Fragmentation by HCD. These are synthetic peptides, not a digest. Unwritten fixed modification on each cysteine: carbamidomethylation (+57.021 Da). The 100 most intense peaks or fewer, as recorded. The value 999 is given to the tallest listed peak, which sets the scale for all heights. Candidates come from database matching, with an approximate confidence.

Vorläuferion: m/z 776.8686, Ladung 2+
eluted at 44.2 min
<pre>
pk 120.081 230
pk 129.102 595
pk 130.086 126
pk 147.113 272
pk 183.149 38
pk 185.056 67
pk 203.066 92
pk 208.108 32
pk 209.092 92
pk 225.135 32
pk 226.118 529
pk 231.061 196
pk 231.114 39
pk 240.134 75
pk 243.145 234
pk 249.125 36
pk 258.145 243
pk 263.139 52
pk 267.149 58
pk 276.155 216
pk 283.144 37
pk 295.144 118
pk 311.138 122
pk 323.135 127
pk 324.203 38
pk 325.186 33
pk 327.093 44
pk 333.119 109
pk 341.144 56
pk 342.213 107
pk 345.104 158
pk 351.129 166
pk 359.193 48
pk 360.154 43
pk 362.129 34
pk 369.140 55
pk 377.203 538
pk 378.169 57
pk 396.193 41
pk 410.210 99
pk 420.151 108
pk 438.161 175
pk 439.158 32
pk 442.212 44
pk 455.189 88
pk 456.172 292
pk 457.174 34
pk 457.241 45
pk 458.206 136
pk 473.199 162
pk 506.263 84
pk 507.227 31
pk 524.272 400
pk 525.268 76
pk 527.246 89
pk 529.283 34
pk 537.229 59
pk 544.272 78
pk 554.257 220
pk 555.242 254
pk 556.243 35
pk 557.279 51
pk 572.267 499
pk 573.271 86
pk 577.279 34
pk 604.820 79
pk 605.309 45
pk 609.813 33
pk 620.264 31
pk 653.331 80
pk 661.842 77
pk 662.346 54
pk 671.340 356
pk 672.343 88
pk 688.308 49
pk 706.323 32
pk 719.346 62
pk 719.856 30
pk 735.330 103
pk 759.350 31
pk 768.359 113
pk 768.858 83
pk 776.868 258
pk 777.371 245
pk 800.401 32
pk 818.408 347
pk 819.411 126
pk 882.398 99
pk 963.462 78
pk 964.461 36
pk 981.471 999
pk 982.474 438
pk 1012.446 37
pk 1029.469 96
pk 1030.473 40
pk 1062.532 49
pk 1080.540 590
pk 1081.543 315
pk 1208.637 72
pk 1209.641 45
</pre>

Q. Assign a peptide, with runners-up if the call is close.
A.
1) DDNKVYFFFTEK	firm

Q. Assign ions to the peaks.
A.
| m/z | ion |
|---|---|
| 981.471 | y7 |
| 129.102 | y1-H2O |
| 1080.540 | y8 |
| 377.203 | y3 |
| 572.267 | b5 |
| 982.474 | y7 iso1 |
| 524.272 | y4 |
| 671.340 | y5 |
| 818.408 | y6 |
| 1081.543 | y8 iso1 |
| 456.172 | b4-NH3 |
| 147.113 | y1 |
| 776.868 | prec++ |
| 555.242 | b5-NH3 |
| 777.371 | prec++ iso1 |
| 258.145 | y2-H2O |
| 243.145 | int. NK |
| 120.081 | immonium F |
| 554.257 | b5-H2O |
| 276.155 | y2 |
| 231.061 | b2 |
| 473.199 | b4 |
| 345.104 | b3 |
| 458.206 | int. YFF |
| 819.411 | y6 iso1 |
| 130.086 | y1-NH3 |
| 311.138 | int. YF |
| 295.144 | int. FF |
| 768.359 | prec-NH3++ |
| 342.213 | int. NKV |
| 735.330 | b6 |
| 410.210 | int. VYF |
| 882.398 | b7 |
| 1029.469 | b8 |
| 203.066 | a2 |
| 672.343 | y5 iso1 |
| 455.189 | b4-H2O |
| 573.271 | b5 iso1 |
| 506.263 | y4-H2O |
| 768.858 | prec-NH3++ iso1 |
| 653.331 | y5-H2O |
| 604.820 | y9++ |
| 963.462 | y7-H2O |
| 544.272 | a5 |
| 661.842 | y10++ |
| 1208.637 | y9 |
| 267.149 | int. FF-CO |
| 378.169 | int. FTE |
| 662.346 | y10++ iso1 |
| 263.139 | int. VY |
| 557.279 | int. VYFF |
| 1062.532 | y8-H2O |
| 359.193 | y3-H2O |
| 1209.641 | y9 iso1 |
| 457.241 | int. DNKV |
| 327.093 | b3-H2O |
| 442.212 | int. FFF |
| 360.154 | int. FTE-H2O |
| 396.193 | int. FFT |
| 1030.473 | b8 iso1 |
| 231.114 | int. FT-H2O |
| 283.144 | int. YF-CO |
| 1012.446 | b8-NH3 |
| 964.461 | y7-H2O iso1 |
| 249.125 | int. FT |
| 556.243 | b5-NH3 iso1 |
| 457.174 | b4-NH3 iso1 |
| 800.401 | y6-H2O |

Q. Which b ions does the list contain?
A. b2, b3, b4, b5, b6, b7 and b8.

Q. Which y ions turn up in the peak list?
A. y1, y2, y3, y4, y5, y6, y7, y8, y9 and y10.